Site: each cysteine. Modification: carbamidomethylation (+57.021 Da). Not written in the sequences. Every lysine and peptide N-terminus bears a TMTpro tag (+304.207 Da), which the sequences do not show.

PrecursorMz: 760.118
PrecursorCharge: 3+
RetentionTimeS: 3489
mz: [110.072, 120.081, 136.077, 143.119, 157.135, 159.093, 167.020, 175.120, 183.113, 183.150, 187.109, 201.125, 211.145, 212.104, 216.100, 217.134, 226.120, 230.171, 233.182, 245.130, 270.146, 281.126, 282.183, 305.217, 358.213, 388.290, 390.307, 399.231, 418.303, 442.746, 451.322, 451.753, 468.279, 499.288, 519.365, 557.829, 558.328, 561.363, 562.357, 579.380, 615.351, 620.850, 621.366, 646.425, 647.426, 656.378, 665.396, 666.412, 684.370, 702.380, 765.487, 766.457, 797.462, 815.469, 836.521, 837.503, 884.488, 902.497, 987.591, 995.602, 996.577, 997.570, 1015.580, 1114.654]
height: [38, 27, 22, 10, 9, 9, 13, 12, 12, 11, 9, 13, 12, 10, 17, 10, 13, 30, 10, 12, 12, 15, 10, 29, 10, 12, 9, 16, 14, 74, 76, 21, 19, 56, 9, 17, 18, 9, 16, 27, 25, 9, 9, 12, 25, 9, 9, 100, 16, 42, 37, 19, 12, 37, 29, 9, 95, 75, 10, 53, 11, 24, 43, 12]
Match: YFSLSLVSGALAVSQK
Confidence: very strong, 99%
Modified residues: only the fixed ones
Elemental formula: C93[13C]14H174N20[15N]4O29
Cleavages seen: 12 of 15
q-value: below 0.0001
Neutral mass: 2277.332 Da
Residues whose order the peaks leave open: S8-L11
Peak annotations: 120.081 -> F immonium; 136.077 -> Y immonium; 183.113 -> int(SL-H2O); 187.109 -> int(VS); 201.125 -> int(SL); 216.100 -> int(SQ); 305.217 -> tag ion; 451.322 -> y1; 468.279 -> b1; 562.357 -> y2-NH3; 579.380 -> y2; 615.351 -> b2; 666.412 -> y3; 684.370 -> b3-H2O; 702.380 -> b3; 765.487 -> y4; 797.462 -> b4-H2O; 815.469 -> b4; 836.521 -> y5; 884.488 -> b5-H2O; 902.497 -> b5; 987.591 -> a6; 997.570 -> b6-H2O; 1015.580 -> b6; 1114.654 -> b7

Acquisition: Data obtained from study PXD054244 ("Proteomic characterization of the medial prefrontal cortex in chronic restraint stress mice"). The analysed material came from Mus musculus. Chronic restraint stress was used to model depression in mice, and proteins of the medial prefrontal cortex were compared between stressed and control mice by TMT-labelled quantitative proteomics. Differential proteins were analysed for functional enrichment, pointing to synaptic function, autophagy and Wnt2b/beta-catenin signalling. The sample: material: medial prefrontal cortex. Protease for the digest: trypsin. For these measurements the instrument was Orbitrap Fusion Lumos.